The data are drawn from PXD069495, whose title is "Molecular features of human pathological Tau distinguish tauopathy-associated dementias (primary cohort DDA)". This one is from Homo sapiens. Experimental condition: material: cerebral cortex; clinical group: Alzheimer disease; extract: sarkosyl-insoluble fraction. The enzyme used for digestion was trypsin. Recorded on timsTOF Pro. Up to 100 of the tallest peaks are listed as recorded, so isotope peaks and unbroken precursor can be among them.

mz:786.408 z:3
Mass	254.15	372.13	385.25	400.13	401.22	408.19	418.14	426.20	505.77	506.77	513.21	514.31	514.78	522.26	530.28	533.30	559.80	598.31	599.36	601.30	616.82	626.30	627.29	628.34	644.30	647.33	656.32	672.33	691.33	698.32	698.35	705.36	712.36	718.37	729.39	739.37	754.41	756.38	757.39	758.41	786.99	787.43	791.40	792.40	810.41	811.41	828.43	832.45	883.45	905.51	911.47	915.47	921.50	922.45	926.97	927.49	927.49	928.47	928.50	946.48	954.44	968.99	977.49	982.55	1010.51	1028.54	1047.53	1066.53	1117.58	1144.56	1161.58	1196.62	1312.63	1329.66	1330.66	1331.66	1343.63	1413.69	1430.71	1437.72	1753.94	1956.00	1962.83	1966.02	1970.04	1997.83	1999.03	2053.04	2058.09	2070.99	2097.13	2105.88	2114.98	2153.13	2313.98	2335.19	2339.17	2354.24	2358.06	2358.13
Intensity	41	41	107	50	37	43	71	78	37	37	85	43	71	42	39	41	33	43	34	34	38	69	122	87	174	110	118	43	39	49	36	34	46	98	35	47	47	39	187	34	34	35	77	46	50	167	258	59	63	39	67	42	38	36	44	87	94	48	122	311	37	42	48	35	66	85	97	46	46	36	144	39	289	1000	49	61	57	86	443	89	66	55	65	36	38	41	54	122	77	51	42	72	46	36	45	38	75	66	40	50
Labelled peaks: 400.13 b3-H2O, 401.22 internal C[Propionamide]LI, 418.14 b3, 513.21 b4-H2O, 533.30 y5, 626.30 b5-H2O, 644.30 b5, 647.33 y6, 656.32 y13-H2O++, 718.37 y7, 729.39 a6, 739.37 b6-H2O, 756.38 y15-H2O++, 757.39 b6, 810.41 b7-H2O, 811.41 b7-NH3, 828.43 b7, 927.49 b8, 928.47 y9-H2O, 946.48 y9, 1010.51 b9-H2O, 1028.54 b9, 1047.53 y10, 1144.56 y11-NH3, 1161.58 y11, 1196.62 b11, 1312.63 y13-NH3, 1329.66 y13, 1330.66 y13 isotope, 1331.66 y13 2nd isotope, 1413.69 y14-NH3, 1430.71 y14
Call: ENC[Propionamide]LILAVTPANTDLANSDALK (very high)
PTMs: propionamide on C3
Explained intensity: 55%
Cleavages seen: 12 of 21
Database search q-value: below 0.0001
From protein: Dynamin-3 (DNM3, Q9UQ16)
Species: Homo sapiens
Observed mass: 2356.202 Da
Order taken from the database: E1-C3, P10-A11, D14-L15, S18-K22